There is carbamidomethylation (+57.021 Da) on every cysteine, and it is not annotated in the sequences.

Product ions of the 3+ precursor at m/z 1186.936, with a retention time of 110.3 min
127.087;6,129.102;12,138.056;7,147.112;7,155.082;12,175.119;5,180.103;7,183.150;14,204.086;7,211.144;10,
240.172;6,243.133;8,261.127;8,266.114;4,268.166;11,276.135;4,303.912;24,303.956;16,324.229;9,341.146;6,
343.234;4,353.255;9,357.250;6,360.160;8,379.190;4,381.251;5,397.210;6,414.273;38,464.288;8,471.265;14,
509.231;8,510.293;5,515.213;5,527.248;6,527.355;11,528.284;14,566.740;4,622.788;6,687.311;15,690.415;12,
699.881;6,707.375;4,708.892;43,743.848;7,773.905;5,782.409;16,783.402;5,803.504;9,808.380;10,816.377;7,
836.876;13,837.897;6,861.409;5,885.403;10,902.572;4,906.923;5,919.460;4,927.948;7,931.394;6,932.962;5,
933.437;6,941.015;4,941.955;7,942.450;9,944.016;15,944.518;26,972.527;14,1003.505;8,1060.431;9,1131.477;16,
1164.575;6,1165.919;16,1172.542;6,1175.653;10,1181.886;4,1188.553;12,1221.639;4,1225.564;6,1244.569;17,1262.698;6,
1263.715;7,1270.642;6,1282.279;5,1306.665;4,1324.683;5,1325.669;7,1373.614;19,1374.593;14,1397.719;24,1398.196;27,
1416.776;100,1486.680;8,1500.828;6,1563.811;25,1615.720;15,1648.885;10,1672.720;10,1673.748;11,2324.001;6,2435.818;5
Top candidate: KLDDQSEDEALELEGPLIM(ox)PGSGTDVLYIGPLK 0.99
Modifications: oxidation on M19 | Calculated mass: 3557.7699 Da | Explained intensity: 62% | Backbone bonds with an ion: 22 of 32 | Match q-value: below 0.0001 | Residues the ladder does not order: K1-E7, P20-G21, G23-D25, P31-L32
Fragment assignments:
- y14, 1416.776
- y14²⁺, 708.892
- y4, 414.273
- y18²⁺+i, 944.518
- y15, 1563.811
- b12, 1373.614
- b11, 1244.569
- b10, 1131.477
- y15²⁺, 782.409
- y18²⁺, 944.016
- b12²⁺, 687.311
- b14, 1615.720
- y19²⁺, 972.527
- internal-PLIM(ox), 471.265
- internal-PL-CO, 183.150
- b15²⁺, 836.876
- y6, 690.415
- internal-GP, 155.082
- y1-H2O, 129.102
- internal-GPL, 268.166
- y5, 527.355
- b14²⁺, 808.380
- b16²⁺, 885.403
- y11, 1175.653
- internal-PL, 211.144
- b17²⁺+i, 942.450
- b9, 1060.431
- y7, 803.504
- internal-PLI, 324.229
- internal-LE, 243.133
- b13, 1486.680
- internal-IM(ox), 261.127
- b13²⁺, 743.848
- b7, 816.377
- b17²⁺, 941.955
- y1, 147.112
- y3, 357.250
- b11²⁺, 622.788
- internal-GP-CO, 127.087
- y14-H2O²⁺, 699.881
- b8, 931.394
- b17-NH3²⁺, 933.437
- internal-LEGP, 397.210
- y12, 1262.698
- internal-PGSGTD, 515.213
- y15-NH3²⁺, 773.905
- internal-GPLI, 381.251
- b17-H2O²⁺, 932.962
- y8, 902.572

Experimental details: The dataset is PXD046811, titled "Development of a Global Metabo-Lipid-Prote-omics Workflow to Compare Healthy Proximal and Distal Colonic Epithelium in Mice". The origin of the sample is Mus musculus. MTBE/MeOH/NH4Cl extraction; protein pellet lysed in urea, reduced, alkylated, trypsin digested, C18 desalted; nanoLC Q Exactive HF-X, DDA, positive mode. Experimental condition: genotype: wild type; health: healthy. Proteins were cut into peptides with trypsin. Instrument = Q Exactive HF-X; fragmentation = HCD.